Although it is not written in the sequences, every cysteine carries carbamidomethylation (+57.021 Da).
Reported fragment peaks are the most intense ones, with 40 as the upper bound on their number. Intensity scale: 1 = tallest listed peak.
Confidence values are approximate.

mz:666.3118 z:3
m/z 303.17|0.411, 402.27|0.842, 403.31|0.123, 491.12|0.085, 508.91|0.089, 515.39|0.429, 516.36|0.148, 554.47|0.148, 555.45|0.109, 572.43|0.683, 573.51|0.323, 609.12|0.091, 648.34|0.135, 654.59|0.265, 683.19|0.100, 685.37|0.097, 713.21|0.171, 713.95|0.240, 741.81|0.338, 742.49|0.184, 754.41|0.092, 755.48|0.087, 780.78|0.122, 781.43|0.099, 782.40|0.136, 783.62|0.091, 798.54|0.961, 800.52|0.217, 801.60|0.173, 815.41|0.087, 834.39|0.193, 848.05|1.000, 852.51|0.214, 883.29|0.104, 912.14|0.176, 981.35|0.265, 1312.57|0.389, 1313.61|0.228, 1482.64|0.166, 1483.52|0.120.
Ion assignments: 848.05 b16 2+ | 798.54 b15 2+ | 402.27 y3 | 572.43 y5 | 515.39 y4 | 303.17 y2 | 1312.57 b12 | 741.81 b14 2+ | 981.35 b9 | 1313.61 b12 13C | 800.52 y7 | 852.51 b8 | 834.39 b8-H2O | 912.14 b17 2+ | 713.21 b13 2+ | 1482.64 b14 | 516.36 y4 13C | 554.47 y5-H2O | 782.40 y7-H2O | 403.31 y3 13C | 1483.52 b14 13C | 781.43 b7 | 685.37 y6 | 754.41 b8-H3PO4 | 609.12 y11 2+ | 508.91 y9 2+ | 491.12 b9 2+
Top hit: TGS[Phospho]VNELAESEDLGLVQR (moderate, 75%); T[Phospho]GSVNELAESEDLGLVQR (very low, 25%)

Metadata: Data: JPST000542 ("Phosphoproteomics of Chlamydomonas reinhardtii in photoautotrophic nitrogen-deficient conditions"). The study asks which phosphorylation events depend on the kinase TAR1 in Chlamydomonas reinhardtii under photoautotrophic nitrogen-deficient conditions with air containing 5% CO2. Wild type, the tar1-1 mutant and a third line (C1, probably a complemented line) were sampled at 0, 0.5 and 6 h, with four replicates each, for phosphoproteomics. Cleaved with trypsin. Measurements were performed with LTQ Orbitrap as the instrument. The fragment scans are low resolution (about ±0.5 m/z).